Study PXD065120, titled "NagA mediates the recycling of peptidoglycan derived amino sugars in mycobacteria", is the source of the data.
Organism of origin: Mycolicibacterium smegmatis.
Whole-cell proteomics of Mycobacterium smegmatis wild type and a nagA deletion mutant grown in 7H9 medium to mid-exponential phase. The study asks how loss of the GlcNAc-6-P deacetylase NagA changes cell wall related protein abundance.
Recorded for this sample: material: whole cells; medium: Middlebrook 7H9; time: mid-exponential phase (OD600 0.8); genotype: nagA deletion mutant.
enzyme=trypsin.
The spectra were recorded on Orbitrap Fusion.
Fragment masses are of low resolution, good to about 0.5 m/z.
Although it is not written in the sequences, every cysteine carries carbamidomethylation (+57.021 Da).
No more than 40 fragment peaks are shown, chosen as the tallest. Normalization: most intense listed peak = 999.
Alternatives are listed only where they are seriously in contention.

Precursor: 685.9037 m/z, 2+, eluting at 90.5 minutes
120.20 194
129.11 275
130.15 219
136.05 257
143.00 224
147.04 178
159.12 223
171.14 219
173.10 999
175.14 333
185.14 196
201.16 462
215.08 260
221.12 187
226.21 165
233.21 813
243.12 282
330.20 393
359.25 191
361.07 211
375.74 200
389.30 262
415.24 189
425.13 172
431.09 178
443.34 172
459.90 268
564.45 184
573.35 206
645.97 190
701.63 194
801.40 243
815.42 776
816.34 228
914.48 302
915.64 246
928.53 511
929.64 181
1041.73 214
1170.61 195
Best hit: SIELINQLATLR, 99%
Modifications: none
Chemical formula: C60H107N17O19
Share of listed intensity explained: 46%
Bond coverage: 7 of 11
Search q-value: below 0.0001
Neutral mass: 1369.793 Da
Residues whose order the peaks leave open: S1-I2, N6-Q7, L8-A9, T10-L11
Fragment matches:
120.20 194 n/a
129.11 275 n/a
130.15 219 n/a
136.05 257 n/a
143.00 224 n/a
147.04 178 n/a
159.12 223 n/a
171.14 219 n/a
173.10 999 a(2)
175.14 333 y(1)
185.14 196 n/a
201.16 462 b(2)
215.08 260 n/a
221.12 187 n/a
226.21 165 n/a
233.21 813 n/a
243.12 282 n/a
330.20 393 b(3)
359.25 191 n/a
361.07 211 n/a
375.74 200 n/a
389.30 262 y(3)
415.24 189 a(4)
425.13 172 b(4)-H2O
431.09 178 n/a
443.34 172 b(4)
459.90 268 n/a
564.45 184 n/a
573.35 206 y(5)
645.97 190 n/a
701.63 194 n/a
801.40 243 n/a
815.42 776 y(7)
816.34 228 y(7) isotope
914.48 302 n/a
915.64 246 n/a
928.53 511 y(8)
929.64 181 y(8) isotope
1041.73 214 y(9)
1170.61 195 y(10)